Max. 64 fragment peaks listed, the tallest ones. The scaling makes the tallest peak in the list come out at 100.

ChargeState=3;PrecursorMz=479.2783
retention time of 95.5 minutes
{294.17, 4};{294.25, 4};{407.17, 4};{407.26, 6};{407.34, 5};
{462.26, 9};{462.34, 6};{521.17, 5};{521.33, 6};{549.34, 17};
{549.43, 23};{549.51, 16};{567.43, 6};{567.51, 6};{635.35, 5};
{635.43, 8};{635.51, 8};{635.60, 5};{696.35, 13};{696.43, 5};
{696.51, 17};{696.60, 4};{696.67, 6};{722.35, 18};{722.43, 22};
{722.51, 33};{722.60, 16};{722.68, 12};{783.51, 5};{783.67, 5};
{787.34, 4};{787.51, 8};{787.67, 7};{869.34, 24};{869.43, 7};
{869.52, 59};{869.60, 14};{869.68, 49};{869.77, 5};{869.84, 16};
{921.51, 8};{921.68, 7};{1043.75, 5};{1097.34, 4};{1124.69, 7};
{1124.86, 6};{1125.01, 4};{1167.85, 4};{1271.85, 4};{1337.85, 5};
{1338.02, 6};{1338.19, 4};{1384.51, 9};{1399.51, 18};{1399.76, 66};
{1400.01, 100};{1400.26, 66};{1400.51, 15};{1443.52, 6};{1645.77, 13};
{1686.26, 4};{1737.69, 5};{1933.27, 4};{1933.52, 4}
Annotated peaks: 294.17 -> y(2) +FK | 407.26 -> y(3) +I | 635.51 -> y(5) +DL | 722.51 -> y(6) +S | 869.52 -> y(7) +F | 567.51 -> b(5) | 549.43 -> b(5)-H2O | 696.51 -> b(6)-H2O | 783.67 -> b(7)-H2O | 1124.69 -> b(10)-H2O | 1271.85 -> b(11)-H2O
Putative IDs:
1. EKPVIFSDLIFK | 0.85
Modified residues: none
Precursor mass error: +0.6 ppm
Explained intensity: 20%
Bond coverage: 5 of 11
Protein: Lipoprotein (TS59_0548, A0AAE2JSU1)
Residues: 397-408
Neutral mass: 1434.813 Da
Order not fixed by the main ion series: E1-I5, D8-L9, F11-K12

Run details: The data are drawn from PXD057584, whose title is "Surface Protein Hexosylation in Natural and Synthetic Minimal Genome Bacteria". The study covers Mycoplasmoides genitalium G37 and Mycoplasma mycoides subsp. capri str. GM12. The sample: strain: JCVI-Syn3A; material: membrane-enriched cell fraction; genotype: synthetic minimal genome; medium: SP4 medium with 3 mg/mL maltose; time: stationary phase; extract: trypsin/Lys-C digest, C18 cleanup. Cleavage enzyme: trypsin. Instrument for these spectra: LTQ Orbitrap Velos Pro. Fragment m/z values are accurate only to about 0.5.